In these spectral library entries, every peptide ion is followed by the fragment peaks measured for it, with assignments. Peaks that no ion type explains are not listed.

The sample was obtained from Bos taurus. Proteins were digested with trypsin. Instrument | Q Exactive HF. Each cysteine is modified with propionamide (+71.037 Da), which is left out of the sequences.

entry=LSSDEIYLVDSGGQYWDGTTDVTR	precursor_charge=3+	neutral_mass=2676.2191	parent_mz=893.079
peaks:
186.087 = 6 internal GQ
201.124 = 6 b2+
203.065 = 3 internal SD
243.109 = 6 internal GGQ
243.134 = 3 internal EI
249.159 = 5 internal IY-CO
276.166 = 15 y2+
277.153 = 12 internal IY
317.108 = 6 internal DSGG
322.154 = 7 internal YW-CO
330.141 = 4 internal SGGQ
332.107 = 6 internal SDE
350.147 = 3 internal YW
358.157 = 4 internal DEI
375.235 = 18 y3+
385.169 = 3 b4-H2O+
390.237 = 4 internal IYL
403.181 = 4 b4+
419.140 = 7 internal SSDE
490.260 = 11 y4+
504.226 = 6 a5+
514.213 = 10 b5-H2O+
516.744 = 3 y9-H2O++
517.231 = 6 y9-NH3++
525.747 = 4 y9++
532.221 = 16 b5+
591.306 = 19 y5+
607.273 = 3 y10++
617.312 = 3 a6+
627.299 = 6 b6-H2O+
645.307 = 11 b6+
662.294 = 5 y11-H2O++
692.352 = 10 y6+
749.378 = 71 y7+
780.380 = 4 a7+
790.360 = 10 b7-H2O+
808.372 = 23 b7+
846.391 = 7 y8-H2O+
864.404 = 100 y8+
870.392 = 4 y16-NH3++
903.449 = 5 b8-H2O+
921.457 = 9 b8+
1002.513 = 4 b9-H2O+
1020.518 = 9 b9+
1032.471 = 9 y9-H2O+
1050.482 = 91 y9+
1135.544 = 3 b10+
1195.538 = 4 y21++
1213.546 = 43 y10+
1341.607 = 4 y11+
1398.630 = 6 y12+
1455.626 = 5 y13+
1542.675 = 5 y14+
1657.694 = 4 y15+
END
How sure: 0.99

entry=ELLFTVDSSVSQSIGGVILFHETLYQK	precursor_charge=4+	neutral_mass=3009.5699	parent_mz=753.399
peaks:
214.118 = 39 internal GGV
215.139 = 96 a2+
216.098 = 52 internal SQ
221.128 = 10 internal FT-CO
225.123 = 23 b2-H2O+
227.176 = 11 internal LL
231.112 = 13 internal FT-H2O
233.165 = 23 internal LF-CO
243.133 = 95 b2+
249.124 = 19 internal FT
257.161 = 21 y2-H2O+
258.144 = 35 y2-NH3+
261.160 = 14 internal LF
275.170 = 25 y2+
285.118 = 36 internal SQS-H2O
303.131 = 19 internal SQS
315.167 = 12 internal VSQ
316.151 = 19 internal TVD
327.202 = 33 internal IGGV
338.207 = 49 b3-H2O+
356.218 = 44 b3+
389.169 = 14 internal VDSS
438.233 = 41 y3+
463.221 = 20 internal FTVD
475.293 = 11 a4+
485.276 = 19 b4-H2O+
503.287 = 16 b4+
533.276 = 19 y8++
551.321 = 15 y4+
586.323 = 32 b5-H2O+
589.815 = 18 y9++
646.355 = 32 y10++
652.372 = 25 y5+
685.391 = 31 b6-H2O+
695.892 = 10 y11++
703.403 = 20 b6+
724.400 = 36 y12++
781.407 = 37 y6+
809.452 = 60 y14++
818.434 = 20 b7+
844.471 = 12 y15-NH3++
852.968 = 100 y15++
887.451 = 12 b8-H2O+
908.000 = 12 y16-H2O++
908.492 = 29 y16-NH3++
917.007 = 13 y16++
918.466 = 78 y7+
951.513 = 16 y17-H2O++
960.511 = 82 y17++
974.469 = 26 b9-H2O+
992.511 = 10 b9+
1053.570 = 12 y19++
1065.536 = 84 y8+
1073.547 = 16 b10-H2O+
1146.104 = 13 y21-NH3++
1154.599 = 17 y21++
1161.601 = 15 y9-NH3+
1178.617 = 77 b11+
1230.650 = 18 b23++
1291.695 = 45 y10+
1292.702 = 46 y10+ 13C
1447.800 = 14 y12+
1504.812 = 58 y13+
END
How sure: 0.99

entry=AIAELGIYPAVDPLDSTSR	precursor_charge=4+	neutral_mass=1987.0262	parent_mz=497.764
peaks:
141.102 = 19 internal PA-CO
157.133 = 52 a2+
169.097 = 38 internal PA
175.119 = 22 y1+
185.129 = 53 b2+
201.087 = 48 internal AE
211.144 = 12 internal PL
256.165 = 25 b3+
262.150 = 10 y2+
268.166 = 18 internal PAV
314.173 = 100 internal IAE
357.211 = 22 a4+
383.191 = 60 internal PAVD
385.208 = 98 b4+
450.229 = 53 y4+
547.248 = 15 y5-H2O+
555.312 = 23 b6+
565.256 = 84 y5+
775.396 = 48 y7+
890.415 = 14 y8+
END
How sure: 0.99

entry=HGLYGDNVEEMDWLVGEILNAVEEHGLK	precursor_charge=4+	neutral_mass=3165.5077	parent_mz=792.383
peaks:
228.133 = 12 internal LN
229.117 = 14 internal VE
259.092 = 25 internal EE
286.141 = 14 internal VGE
290.163 = 10 b3-H2O+
300.156 = 28 internal GEI
302.113 = 25 internal DW
308.171 = 21 b3+
428.694 = 12 b8++
471.229 = 23 b4+
611.842 = 11 y11++
643.283 = 38 b6+
672.259 = 11 b12-NH3++
704.866 = 19 y13++
712.365 = 22 y6+
740.304 = 17 b7-NH3+
754.406 = 38 y14++
757.324 = 100 b7+
773.813 = 13 b13++
810.946 = 35 y15++
811.437 = 29 y7+
856.400 = 61 b8+
882.466 = 25 y8+
985.439 = 27 b9+
996.504 = 58 y9+
1109.597 = 52 y10+
1114.474 = 30 b10+
1222.675 = 24 y11+
1360.540 = 28 b12+
1408.743 = 76 y13+
1507.802 = 24 y14+
END
How sure: 0.99